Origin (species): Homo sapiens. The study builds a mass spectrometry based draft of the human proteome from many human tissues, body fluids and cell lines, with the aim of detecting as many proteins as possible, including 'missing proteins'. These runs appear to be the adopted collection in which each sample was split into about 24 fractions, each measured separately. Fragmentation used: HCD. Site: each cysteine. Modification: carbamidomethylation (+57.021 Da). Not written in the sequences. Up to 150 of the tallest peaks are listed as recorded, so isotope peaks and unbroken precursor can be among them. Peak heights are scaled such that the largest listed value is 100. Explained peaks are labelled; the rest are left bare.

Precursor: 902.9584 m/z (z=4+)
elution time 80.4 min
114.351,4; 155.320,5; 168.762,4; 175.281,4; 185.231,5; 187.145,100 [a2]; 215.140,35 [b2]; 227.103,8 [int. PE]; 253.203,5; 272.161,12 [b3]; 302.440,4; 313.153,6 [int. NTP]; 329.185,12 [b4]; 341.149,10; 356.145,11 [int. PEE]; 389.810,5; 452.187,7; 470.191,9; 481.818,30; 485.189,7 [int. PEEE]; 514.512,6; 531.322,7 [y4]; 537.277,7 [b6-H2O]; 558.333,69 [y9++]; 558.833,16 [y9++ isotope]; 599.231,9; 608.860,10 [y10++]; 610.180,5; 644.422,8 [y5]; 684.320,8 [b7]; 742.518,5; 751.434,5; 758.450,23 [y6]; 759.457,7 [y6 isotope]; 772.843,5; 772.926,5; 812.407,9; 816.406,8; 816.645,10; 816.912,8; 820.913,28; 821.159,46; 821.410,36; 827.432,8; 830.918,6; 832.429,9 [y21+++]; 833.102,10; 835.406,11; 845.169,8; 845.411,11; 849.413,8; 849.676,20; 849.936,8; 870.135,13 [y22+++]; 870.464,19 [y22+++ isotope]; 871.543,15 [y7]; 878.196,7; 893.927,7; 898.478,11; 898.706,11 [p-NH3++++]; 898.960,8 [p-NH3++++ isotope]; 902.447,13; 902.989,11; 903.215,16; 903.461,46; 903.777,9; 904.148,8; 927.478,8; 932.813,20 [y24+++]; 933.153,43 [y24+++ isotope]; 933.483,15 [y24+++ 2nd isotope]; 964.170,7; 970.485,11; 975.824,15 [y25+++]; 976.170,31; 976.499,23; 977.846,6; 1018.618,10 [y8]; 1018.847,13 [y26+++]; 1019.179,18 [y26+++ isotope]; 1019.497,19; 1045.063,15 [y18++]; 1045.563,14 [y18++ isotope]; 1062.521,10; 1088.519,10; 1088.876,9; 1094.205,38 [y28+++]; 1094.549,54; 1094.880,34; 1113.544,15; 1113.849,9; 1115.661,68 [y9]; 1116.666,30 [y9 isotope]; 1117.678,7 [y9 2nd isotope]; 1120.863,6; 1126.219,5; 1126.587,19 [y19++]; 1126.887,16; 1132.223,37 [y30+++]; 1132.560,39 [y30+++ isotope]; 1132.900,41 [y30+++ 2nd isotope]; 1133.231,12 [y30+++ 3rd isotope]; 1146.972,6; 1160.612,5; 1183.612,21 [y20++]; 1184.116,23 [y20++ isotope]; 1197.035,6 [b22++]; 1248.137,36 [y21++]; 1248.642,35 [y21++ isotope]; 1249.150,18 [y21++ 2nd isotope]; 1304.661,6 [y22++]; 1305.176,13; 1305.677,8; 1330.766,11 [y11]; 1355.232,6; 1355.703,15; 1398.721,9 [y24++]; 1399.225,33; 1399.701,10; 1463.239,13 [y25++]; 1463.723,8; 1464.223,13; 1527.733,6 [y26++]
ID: TLGGPEEESTIENYASRPEAFNTPFLNIDKLR
ID confidence: 99%
PTMs: none; Formula: C159H246N42O54; Share of listed intensity explained: 55%; Observed mass: 3607.804 Da